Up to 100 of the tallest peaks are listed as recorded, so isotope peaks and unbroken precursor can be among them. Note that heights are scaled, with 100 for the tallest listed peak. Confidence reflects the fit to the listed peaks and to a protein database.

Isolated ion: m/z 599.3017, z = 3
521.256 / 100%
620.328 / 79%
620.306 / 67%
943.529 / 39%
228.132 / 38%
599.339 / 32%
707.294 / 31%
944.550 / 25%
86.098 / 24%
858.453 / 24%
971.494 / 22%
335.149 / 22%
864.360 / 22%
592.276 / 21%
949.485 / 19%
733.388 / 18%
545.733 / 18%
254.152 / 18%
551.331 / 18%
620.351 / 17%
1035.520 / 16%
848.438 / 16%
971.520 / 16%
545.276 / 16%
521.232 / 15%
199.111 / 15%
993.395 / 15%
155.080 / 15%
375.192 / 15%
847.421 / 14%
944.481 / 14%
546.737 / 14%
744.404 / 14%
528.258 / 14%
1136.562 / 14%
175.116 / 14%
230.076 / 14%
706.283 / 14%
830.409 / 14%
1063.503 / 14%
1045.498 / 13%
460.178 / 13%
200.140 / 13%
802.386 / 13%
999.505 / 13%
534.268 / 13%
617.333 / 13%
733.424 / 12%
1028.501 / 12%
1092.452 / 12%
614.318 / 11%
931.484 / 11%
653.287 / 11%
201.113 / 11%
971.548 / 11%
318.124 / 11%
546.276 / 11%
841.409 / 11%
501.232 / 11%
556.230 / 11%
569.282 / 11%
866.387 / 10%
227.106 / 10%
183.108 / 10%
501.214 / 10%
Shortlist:
1. LNFSTPTSTNIVSVC(+57.02)R 99%
Elemental formula: C76H126N22O26S
Matched intensity: 36%
Bond coverage: 8 of 15
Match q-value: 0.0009
Source protein: Phosphoribosylformylglycinamidine synthase (PFAS, O15067)
Residues whose order the peaks leave open: L1-N2, F3-P6, S8-N10, S13-V14
Explained peaks: 521.26 y4 | 620.33 y5 | 228.13 b2 | 86.10 imm. L/I | 335.15 y2 | 733.39 y6 | 1035.52 y9 | 545.28 b5-H2O | 1136.56 y10 | 175.12 y1 | 830.41 b8-H2O | 1063.50 b10 | 1045.50 b10-H2O | 200.14 a2 | 931.48 y8-NH3 | 318.12 y2-NH3 | 546.28 b5-H2O M+1 | 501.23 internal PTSTN

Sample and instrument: The biological source of the sample is Homo sapiens. Conditions of this sample: strain: induced pluripotent stem cell line 606A1, passage 46; material: cell lysate. Cleaved with trypsin. Instrument = TripleTOF 5600.